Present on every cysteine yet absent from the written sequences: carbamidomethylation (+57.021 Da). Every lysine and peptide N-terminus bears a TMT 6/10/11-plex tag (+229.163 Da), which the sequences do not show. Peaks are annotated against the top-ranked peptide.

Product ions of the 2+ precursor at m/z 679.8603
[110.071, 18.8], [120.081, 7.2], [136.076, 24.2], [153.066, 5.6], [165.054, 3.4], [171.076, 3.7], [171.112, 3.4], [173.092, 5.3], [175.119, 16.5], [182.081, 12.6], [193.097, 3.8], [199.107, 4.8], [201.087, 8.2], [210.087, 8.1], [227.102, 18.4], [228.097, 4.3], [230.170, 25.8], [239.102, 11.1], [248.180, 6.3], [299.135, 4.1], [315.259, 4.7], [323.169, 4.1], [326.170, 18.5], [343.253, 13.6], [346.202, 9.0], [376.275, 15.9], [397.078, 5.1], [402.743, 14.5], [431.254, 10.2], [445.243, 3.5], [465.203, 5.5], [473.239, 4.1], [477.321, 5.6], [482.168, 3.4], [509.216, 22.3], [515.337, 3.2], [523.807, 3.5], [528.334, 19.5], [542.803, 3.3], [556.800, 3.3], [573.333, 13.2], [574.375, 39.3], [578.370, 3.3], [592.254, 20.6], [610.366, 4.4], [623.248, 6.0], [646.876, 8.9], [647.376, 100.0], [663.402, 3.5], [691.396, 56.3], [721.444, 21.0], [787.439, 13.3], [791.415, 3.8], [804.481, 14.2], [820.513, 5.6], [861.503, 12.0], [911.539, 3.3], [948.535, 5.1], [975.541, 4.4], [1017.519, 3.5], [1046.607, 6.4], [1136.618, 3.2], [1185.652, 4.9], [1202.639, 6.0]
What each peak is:
y1 +Y	182.081
y2 +G	239.102
b4	528.334
b5 +Y	691.396
b6 +I	804.481
b7 +G	861.503
b8 +S	948.535
a5	663.402
Imm-Y	136.076
intact tag	230.170
Sequences that fit:
- AGGIYIGSTAGY 0.99
PTMs: only the fixed ones
Formula: C59[13C]4H96N13[15N]O19
Theoretical neutral mass: 1357.7081 Da
From protein: Phosphotransacetylase family protein (DQK91_02045, A0A6P1ZLQ5)
Residues: 2-13
Specificity: one end was not made by the enzyme
Order not fixed by the main ion series: A1-I4, T9-A10

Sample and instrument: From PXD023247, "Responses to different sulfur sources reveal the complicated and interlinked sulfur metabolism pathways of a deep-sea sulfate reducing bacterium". Taxon: Oceanidesulfovibrio marinus. Sample conditions: run type: fraction series; strain: CS1; material: cells. enzyme=trypsin. The fragmentation method was HCD, and the measurements were made on Q Exactive Plus.